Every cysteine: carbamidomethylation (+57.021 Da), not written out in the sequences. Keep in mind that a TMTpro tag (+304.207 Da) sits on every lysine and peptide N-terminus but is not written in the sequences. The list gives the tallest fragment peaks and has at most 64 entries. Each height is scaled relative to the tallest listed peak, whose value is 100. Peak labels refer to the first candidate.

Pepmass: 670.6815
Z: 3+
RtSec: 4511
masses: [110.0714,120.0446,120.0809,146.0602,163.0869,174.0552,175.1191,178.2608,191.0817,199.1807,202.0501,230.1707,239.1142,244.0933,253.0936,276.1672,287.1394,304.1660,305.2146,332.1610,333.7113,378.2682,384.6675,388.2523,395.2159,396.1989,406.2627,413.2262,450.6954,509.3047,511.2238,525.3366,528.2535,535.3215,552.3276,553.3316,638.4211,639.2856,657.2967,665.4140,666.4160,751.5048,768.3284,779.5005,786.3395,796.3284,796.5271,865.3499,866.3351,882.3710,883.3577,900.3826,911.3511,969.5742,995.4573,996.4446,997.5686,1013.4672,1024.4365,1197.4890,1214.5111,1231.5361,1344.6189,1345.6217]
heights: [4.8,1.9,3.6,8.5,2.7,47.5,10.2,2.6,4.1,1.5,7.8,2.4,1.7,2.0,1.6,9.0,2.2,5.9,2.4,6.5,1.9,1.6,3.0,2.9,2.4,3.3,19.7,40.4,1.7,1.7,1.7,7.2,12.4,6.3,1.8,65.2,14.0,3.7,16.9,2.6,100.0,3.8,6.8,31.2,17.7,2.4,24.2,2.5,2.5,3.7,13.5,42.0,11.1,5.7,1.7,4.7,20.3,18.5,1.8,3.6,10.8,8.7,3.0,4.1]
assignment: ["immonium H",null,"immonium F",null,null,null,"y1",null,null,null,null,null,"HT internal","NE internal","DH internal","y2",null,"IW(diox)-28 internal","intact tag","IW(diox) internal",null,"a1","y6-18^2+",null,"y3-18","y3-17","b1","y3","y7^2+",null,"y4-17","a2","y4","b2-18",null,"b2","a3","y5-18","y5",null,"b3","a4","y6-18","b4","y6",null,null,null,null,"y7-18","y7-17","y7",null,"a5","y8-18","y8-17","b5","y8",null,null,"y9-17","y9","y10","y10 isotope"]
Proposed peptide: TFLIW(diox)INEEDHTR
Certainty: high
Not ruled out: n/a
Mods: dioxidation on W5
Elemental formula: C84[13C]7H137N21[15N]2O28
Calculated mass: 2009.0179 Da
Precursor error: +2.4 ppm
Cleavages seen: 12 of 12
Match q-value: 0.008
Protein match: Creatine kinase S-type, mitochondrial (Ckmt2, Q6P8J7)
Neutral mass: 2009.023 Da

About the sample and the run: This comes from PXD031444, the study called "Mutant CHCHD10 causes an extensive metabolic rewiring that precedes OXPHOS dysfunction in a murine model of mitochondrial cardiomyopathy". The analysed material came from Mus musculus. Conditions of this sample: material: heart. Protease used: trypsin. How were the spectra acquired? On Orbitrap Fusion Lumos, using HCD.